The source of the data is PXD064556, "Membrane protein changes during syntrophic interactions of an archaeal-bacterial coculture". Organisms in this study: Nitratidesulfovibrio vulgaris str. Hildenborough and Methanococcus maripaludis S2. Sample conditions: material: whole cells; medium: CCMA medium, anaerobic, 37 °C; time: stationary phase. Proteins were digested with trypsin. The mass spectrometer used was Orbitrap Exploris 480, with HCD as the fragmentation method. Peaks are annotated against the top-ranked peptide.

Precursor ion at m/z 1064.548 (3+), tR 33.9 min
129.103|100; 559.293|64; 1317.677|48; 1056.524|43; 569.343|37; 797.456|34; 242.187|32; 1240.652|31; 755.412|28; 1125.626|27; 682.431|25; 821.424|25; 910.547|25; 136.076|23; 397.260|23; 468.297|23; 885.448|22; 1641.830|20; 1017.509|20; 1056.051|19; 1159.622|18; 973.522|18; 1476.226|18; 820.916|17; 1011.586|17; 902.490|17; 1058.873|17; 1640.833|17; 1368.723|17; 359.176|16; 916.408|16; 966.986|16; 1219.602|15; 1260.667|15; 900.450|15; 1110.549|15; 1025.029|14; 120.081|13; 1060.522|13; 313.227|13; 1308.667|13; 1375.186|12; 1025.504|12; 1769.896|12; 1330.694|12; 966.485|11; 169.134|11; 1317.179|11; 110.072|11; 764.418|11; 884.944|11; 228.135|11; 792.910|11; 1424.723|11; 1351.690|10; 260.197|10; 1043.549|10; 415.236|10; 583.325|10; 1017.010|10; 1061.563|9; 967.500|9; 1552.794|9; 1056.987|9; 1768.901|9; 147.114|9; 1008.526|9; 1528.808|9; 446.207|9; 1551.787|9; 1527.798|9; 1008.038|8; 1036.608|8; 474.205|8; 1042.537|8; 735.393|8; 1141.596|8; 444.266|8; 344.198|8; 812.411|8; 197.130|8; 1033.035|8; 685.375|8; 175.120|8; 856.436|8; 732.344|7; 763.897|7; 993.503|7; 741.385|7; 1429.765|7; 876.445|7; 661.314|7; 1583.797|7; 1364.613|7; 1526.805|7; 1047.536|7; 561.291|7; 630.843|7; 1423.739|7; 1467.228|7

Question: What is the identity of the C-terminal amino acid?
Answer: K, that is, lysine.

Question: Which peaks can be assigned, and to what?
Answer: immonium H = 110.07, immonium F = 120.08, y1-H2O = 129.10, immonium Y = 136.08, y1 = 147.11, int PV-CO = 169.13, int PV = 197.13, b2 = 242.19, y2 = 260.20, b3 = 313.23, int PVF = 344.20, y3 = 397.26, int PVFA = 415.24, b4 = 444.27, int KAMD = 446.21, y4 = 468.30, b5 = 559.29, y5 = 569.34, b12(2+) = 630.84, y6 = 682.43, y13(2+) = 735.39, b7 = 755.41, y14(2+) = 763.90, y7 = 797.46, y16-NH3(2+) = 812.41, y16(2+) = 820.92, y16(2+)+i = 821.42, y17(2+) = 856.44, y18-NH3(2+) = 876.45, y18(2+) = 884.94, b8-NH3 = 885.45, b8 = 902.49, y8 = 910.55, y19(2+) = 966.49, y19(2+)+i = 966.99, b9 = 973.52, y9 = 1011.59, y20(2+) = 1017.01, y20(2+)+i = 1017.51, b10-H2O = 1042.54, b10-H2O+i = 1043.55, precursor-NH3(3+) = 1058.87, y10 = 1125.63, b11-H2O = 1141.60, b11 = 1159.62, y11 = 1240.65, b12 = 1260.67, y26-NH3(2+) = 1308.67, y26(2+) = 1317.18, y12-NH3 = 1351.69, y12 = 1368.72, b13 = 1423.74, y29-NH3(2+) = 1467.23, y14 = 1526.81, y14+i = 1527.80, y14+2i = 1528.81, b15 = 1551.79, b15+i = 1552.79, y15 = 1583.80, y16 = 1640.83, y16+i = 1641.83, y18 = 1768.90, y18+i = 1769.90

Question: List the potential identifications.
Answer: LKAMDPVFASVTYGAGGGTQDNTLDITAHLK
Match confidence: confident

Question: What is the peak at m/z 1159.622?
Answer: mz=1159.622; ion=b11; description=the first 11 residues (LKAMDPVFASV), charge 1+

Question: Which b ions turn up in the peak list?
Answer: b2, b3, b4, b5, b7, b8, b9, b11, b12, b13 and b15.

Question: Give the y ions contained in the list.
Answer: y1, y2, y3, y4, y5, y6, y7, y8, y9, y10, y11, y12, y13, y14, y15, y16, y17, y18, y19, y20 and y26.

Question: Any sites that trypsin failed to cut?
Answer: 1 in total, after K2.